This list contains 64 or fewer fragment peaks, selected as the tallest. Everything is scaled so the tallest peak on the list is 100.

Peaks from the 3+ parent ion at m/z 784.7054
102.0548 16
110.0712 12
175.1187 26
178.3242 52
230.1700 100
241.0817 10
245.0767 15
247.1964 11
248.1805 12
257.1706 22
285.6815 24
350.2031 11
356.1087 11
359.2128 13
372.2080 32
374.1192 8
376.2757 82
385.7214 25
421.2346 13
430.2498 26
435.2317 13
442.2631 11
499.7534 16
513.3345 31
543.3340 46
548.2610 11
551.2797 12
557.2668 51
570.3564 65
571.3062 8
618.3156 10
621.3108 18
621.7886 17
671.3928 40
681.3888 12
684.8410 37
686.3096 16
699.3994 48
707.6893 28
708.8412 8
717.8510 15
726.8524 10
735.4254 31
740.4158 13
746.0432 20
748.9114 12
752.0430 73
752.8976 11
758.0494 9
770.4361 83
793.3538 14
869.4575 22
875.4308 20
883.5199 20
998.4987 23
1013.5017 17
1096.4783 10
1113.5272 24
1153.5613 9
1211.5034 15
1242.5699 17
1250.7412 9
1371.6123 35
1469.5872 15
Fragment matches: 102.0548 -> Imm-E, 110.0712 -> Imm-H, 230.1700 -> tag ion, 245.0767 -> internal-ED, 257.1706 -> y2^2+, 285.6815 -> y3^2+, 350.2031 -> y4^2+, 356.1087 -> internal-EED-18, 359.2128 -> b1, 374.1192 -> internal-EED, 376.2757 -> y1, 385.7214 -> y5^2+, 430.2498 -> b2, 442.2631 -> y6^2+, 513.3345 -> y2, 543.3340 -> b3, 570.3564 -> y3, 571.3062 -> y8^2+, 671.3928 -> b4, 681.3888 -> y4-18, 699.3994 -> y4, 740.4158 -> b5-98, 752.0430 -> parent-98^3+, 770.4361 -> y5, 869.4575 -> b6-98, 883.5199 -> y6, 998.4987 -> b7-98, 1096.4783 -> b7, 1113.5272 -> b8-98, 1211.5034 -> b8, 1242.5699 -> b9-98, 1371.6123 -> b10-98, 1469.5872 -> b10
Rank 1: [+229.1629]-EALQS[+79.9663]EEDEEIAEGHK[+229.1629], confident, 99%
Elemental formula: C90[13C]8H157N22[15N]2O40P | Monoisotopic mass: 2351.0936 Da | Precursor mass error: +0.3 ppm | Backbone bonds with an ion: 12 of 15 | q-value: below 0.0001 | Source protein: Extracellular matrix protein 2 (Ecm2, Q5FW85) | Residues the ladder does not order: S5-E7

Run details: This sample is of Mus musculus origin. Peptides were produced with trypsin as the protease. The peptides were measured on Orbitrap Fusion Lumos.